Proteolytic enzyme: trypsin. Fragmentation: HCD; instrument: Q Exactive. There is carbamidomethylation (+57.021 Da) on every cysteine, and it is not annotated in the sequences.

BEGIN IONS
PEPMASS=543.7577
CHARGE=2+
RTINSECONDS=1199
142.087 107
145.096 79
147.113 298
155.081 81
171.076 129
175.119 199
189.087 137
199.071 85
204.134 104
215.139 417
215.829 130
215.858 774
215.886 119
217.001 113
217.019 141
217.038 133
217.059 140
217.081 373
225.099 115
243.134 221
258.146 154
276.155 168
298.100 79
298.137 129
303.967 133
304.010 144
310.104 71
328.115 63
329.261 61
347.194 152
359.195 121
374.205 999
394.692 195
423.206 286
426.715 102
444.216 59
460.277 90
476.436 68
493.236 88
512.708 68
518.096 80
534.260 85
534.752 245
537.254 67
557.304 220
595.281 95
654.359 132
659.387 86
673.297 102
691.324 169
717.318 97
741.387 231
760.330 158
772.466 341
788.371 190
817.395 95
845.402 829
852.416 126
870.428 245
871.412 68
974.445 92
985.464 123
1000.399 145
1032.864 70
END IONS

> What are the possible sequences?
TDESGHLAEK 0.99

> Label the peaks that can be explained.
y1 at 147.113, a2 at 189.087, b2-H2O at 199.071, b2 at 217.081, y2-H2O at 258.146, y2 at 276.155, b3-H2O at 328.115, y3 at 347.194, y8-H2O^2+ at 426.715, y4 at 460.277, y9^2+ at 493.236, parent-H2O^2+ at 534.752, y6 at 654.359, y7 at 741.387, y8-H2O at 852.416, y8 at 870.428, y9 at 985.464

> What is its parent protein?
YLP motif-containing protein 1 (YLPM1, E1BGC5), residues 2128 to 2137.